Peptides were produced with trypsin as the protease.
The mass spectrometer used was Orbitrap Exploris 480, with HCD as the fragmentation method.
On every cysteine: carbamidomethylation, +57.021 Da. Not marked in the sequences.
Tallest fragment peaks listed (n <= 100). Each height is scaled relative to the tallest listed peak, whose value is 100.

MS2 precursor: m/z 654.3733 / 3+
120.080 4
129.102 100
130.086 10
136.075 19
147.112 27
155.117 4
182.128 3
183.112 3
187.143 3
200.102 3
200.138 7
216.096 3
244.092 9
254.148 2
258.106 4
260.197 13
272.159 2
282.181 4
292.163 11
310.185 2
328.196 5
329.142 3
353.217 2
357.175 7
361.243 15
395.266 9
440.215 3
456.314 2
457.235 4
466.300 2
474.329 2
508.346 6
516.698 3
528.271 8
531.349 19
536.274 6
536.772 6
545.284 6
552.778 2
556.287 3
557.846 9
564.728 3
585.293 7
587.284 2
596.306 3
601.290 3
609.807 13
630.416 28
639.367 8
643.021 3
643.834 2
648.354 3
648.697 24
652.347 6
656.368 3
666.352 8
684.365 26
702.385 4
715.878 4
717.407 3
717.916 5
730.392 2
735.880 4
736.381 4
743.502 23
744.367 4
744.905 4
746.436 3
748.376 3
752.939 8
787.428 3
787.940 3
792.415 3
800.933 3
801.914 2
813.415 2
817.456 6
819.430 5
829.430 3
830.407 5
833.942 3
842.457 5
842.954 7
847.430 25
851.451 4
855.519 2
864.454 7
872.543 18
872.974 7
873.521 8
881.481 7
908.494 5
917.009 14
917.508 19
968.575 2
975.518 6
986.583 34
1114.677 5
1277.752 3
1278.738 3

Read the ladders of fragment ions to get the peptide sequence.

The precursor ion (m/z 654.3733, charge 3+) has a neutral mass of 1960.098 Da.

The y series is read from the C-terminus and starts from water plus a proton (19.018):
y1 147.112: +128.094 = K
y2 260.197: +113.085 = L/I
y3 361.243: +101.046 = T
y4 474.329: +113.086 = L/I
y5 531.349: +57.020 = G
y6 630.416: +99.067 = V
y7 743.502: +113.086 = L/I
y8 872.543: +129.041 = E
y9 986.583: +114.040 = N
y10 1114.677: +128.094 = K
y11 1277.752: +163.075 = Y
Spacing between the final y ion and MH+: 683.35 = an unresolved gap

b-ion series, N-terminus onward, starting at 1.007 (a proton):
b2 200.138: +199.131 = a gap that may be A + K (this step gives no order)
b3 328.196: +128.058 = Q
b4 457.235: +129.039 = E
b5 528.271: +71.036 = A
b6 585.293: +57.022 = G
b7 684.365: +99.072 = V
b8 847.430: +163.065 = Y
b9 975.518: +128.088 = K

Combined: <199.131>QEAGVYKNELVGLTLK. These steps give only the mass of each gap. L is written for L/I.

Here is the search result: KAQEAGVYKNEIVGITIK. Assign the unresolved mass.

KA accounts for the 199.131 gap (calc. 199.132).
Total: 1960.099 Da calculated, 1960.098 Da from the precursor.

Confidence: 0.99
Identified fragments:
129.102,y1-H2O
130.086,y1-NH3
136.075,immonium Y
147.112,y1
182.128,b2-H2O
183.112,b2-NH3
200.102,internal-AQ
200.138,b2
216.096,internal-NE-CO
244.092,internal-NE
254.148,internal-GIT-H2O
258.106,internal-QE
260.197,y2
272.159,internal-GIT
292.163,internal-YK
310.185,b3-H2O
328.196,b3
329.142,internal-AQE
357.175,internal-NEI
361.243,y3
440.215,b4-NH3
456.314,y4-H2O
457.235,b4
474.329,y4
528.271,b5
531.349,y5
536.274,b10-H2O^2+
536.772,b10-NH3^2+
545.284,b10^2+
557.846,y10^2+
585.293,b6
601.290,b11-NH3^2+
609.807,b11^2+
630.416,y6
639.367,y11^2+
648.697,prec-NH3^3+
656.368,a7
666.352,b12^2+
684.365,b7
715.878,b13^2+
735.880,b14-NH3^2+
736.381,b14-NH3^2+ M+1
743.502,y7
752.939,y14^2+
792.415,b15-NH3^2+
800.933,b15^2+
817.456,y15^2+
819.430,a8
829.430,b8-H2O
830.407,b8-NH3
842.457,b16-H2O^2+
842.954,b16-NH3^2+
847.430,b8
851.451,b16^2+
855.519,y8-NH3
872.543,y8
872.974,y16-NH3^2+
881.481,y16^2+
908.494,y17-NH3^2+
917.009,y17^2+
917.508,y17^2+ M+1
968.575,y9-H2O
975.518,b9
986.583,y9
1114.677,y10
1277.752,y11